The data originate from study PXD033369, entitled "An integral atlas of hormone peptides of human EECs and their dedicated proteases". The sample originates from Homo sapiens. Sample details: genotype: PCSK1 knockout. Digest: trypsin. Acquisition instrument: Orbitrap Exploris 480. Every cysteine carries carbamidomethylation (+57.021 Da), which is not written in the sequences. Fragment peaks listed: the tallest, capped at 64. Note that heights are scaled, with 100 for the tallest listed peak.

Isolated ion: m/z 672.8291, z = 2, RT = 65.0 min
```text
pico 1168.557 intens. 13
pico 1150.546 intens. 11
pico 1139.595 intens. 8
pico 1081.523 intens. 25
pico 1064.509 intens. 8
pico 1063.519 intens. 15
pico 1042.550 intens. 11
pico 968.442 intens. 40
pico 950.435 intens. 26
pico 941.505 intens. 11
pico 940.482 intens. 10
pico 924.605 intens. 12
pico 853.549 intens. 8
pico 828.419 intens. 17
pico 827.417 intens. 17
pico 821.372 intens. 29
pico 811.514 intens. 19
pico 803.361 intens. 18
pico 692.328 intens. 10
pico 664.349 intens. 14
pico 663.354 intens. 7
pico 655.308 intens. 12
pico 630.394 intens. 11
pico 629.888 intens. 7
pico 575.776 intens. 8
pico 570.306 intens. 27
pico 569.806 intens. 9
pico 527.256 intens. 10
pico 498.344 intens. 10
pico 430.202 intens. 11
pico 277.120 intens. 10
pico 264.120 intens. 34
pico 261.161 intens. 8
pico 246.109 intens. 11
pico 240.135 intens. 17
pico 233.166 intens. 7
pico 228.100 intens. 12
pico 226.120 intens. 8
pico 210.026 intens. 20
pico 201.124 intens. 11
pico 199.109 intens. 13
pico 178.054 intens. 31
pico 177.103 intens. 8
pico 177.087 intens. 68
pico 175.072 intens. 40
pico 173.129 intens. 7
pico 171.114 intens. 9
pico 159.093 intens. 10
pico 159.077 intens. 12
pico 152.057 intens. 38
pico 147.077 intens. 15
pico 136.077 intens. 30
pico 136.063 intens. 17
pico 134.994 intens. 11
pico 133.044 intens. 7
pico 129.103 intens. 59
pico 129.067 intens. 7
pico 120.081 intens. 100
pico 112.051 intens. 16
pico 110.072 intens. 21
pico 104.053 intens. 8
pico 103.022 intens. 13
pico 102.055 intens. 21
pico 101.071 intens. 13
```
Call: EKESAFEFLSSA
ID confidence: 0.90
Modified residues: none | Chemical formula: C60H89N13O22 | Calculated mass: 1343.6245 Da | Matched intensity: 48% | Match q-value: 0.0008 | Protein's organism: Homo sapiens | Cleavage: one end was not made by the enzyme | Residues the ladder does not order: E1-F6, S11-A12
Assignments:
mz,ion
102.055,a1
120.081,immonium F
147.077,int(SS-28)
159.077,y2-18
173.129,int(LS-28)
175.072,int(SS)
177.087,y2
201.124,int(LS)
233.166,int(FL-28)
240.135,b2-18
246.109,y3-18
261.161,int(FL)
264.120,y3
277.120,int(FE)
575.776,b10-18^2
692.328,b6
803.361,b7-18
821.372,b7
950.435,b8-18
968.442,b8
1063.519,b9-18
1081.523,b9
1150.546,b10-18
1168.557,b10